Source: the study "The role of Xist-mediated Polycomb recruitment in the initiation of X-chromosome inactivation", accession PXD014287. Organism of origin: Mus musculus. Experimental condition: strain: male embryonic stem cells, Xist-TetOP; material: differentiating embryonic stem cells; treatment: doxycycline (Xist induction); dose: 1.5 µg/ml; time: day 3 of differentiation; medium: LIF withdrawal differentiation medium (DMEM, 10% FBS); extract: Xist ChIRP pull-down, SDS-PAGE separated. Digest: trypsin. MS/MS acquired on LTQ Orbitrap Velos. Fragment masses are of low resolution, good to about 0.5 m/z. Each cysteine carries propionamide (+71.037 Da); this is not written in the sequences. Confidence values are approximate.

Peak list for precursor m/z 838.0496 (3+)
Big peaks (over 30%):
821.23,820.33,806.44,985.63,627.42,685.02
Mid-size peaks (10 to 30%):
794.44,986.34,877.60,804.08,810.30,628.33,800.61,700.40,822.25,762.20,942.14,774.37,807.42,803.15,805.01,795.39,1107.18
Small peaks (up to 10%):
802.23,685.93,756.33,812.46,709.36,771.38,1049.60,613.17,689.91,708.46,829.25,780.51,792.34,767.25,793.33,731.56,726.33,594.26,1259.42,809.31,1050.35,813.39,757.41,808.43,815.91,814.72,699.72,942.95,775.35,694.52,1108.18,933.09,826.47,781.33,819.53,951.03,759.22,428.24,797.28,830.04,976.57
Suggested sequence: [Acetyl]-ADADKSEAAAGDDGSQQQPAEPRR
Conf.: probable
Mods: acetylation on the N-terminus
Monoisotopic mass: 2511.1222 Da
Share of listed intensity explained: 45%
Protein: Myelin expression factor 2 (Myef2, Q8C854)
Protein positions: 2-25
Order not shown by the fragments: D2-A3, A10-D12, G14-E21, P22-R24
Ions assigned:
y3+: 428.24
b6-NH3+: 613.17
y11++: 627.42
y12++: 685.02
y6-NH3+: 708.46
b7+: 759.22
y23+++: 800.61
y15++: 806.44
b8-H2O+: 812.46
b17-H2O++: 821.23
y17++: 877.60
y18++: 942.14
y19-H2O++: 976.57
y19++: 985.63
y20++: 1049.60
y21++: 1107.18
b13+: 1259.42